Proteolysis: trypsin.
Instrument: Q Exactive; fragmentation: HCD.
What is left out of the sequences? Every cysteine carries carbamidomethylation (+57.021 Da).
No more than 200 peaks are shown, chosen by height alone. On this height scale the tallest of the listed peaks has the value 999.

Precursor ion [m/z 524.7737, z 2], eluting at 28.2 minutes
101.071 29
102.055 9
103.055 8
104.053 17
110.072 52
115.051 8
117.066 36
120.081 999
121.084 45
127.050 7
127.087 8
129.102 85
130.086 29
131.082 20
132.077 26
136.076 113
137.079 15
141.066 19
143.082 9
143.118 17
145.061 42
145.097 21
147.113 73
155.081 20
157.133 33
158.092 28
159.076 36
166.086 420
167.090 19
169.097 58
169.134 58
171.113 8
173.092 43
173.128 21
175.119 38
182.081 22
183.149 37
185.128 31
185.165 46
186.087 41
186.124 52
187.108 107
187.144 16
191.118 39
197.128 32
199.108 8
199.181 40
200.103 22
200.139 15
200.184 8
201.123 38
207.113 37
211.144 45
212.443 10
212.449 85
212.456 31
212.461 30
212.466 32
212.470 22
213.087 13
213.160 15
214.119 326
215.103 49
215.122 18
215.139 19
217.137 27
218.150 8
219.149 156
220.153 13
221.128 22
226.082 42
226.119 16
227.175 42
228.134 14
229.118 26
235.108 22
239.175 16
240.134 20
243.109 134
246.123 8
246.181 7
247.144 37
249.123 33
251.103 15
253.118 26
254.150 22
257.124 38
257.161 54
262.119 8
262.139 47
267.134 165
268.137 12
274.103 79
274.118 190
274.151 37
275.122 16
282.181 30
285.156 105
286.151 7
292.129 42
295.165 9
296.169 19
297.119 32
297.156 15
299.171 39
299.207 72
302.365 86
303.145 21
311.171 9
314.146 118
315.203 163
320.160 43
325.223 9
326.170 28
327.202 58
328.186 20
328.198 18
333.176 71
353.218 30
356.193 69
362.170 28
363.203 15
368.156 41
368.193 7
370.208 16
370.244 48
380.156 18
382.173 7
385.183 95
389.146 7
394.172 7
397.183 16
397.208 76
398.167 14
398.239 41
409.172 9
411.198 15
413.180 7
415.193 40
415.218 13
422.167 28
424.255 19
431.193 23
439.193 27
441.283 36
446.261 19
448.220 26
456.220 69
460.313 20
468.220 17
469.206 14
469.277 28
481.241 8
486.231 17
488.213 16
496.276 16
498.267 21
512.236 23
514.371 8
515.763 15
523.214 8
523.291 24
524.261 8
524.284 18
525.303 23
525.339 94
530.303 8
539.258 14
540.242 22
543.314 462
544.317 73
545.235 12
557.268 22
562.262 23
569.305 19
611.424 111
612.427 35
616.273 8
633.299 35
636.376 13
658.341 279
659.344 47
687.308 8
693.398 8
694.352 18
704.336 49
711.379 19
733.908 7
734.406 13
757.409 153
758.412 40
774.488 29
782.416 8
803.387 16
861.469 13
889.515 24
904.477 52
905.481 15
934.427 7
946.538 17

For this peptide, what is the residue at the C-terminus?
K, lysine.

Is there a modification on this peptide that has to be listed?
No, nothing to report.

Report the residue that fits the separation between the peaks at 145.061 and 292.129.
For a gap of 147.068, the match is phenylalanine (F), with residue mass 147.068.

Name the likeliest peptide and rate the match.
GSFVDPLADK, probability 90%

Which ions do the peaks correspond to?
117.066 is a2, 120.081 is imm F, 121.084 is imm F isotope, 127.050 is b2-18, 129.102 is y1-18, 130.086 is y1-17, 145.061 is b2, 147.113 is y1, 262.139 is y2, 274.118 is b3-18, 275.122 is b3-18 isotope, 282.181 is internal PLA, 292.129 is b3, 326.170 is internal DPL, 333.176 is y3, 362.170 is internal FVD, 397.208 is internal DPLA, 446.261 is y4, 488.213 is b5-18, 515.763 is precursor-18(2+), 543.314 is y5, 544.317 is y5 isotope, 658.341 is y6, 659.344 is y6 isotope, 757.409 is y7, 758.412 is y7 isotope, 904.477 is y8, 905.481 is y8 isotope

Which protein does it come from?
CDP-diacylglycerol--glycerol-3-phosphate 3-phosphatidyltransferase (C3928_14865, A0A2S6EU48), residues 61 to 70 (shared; other genes: 3).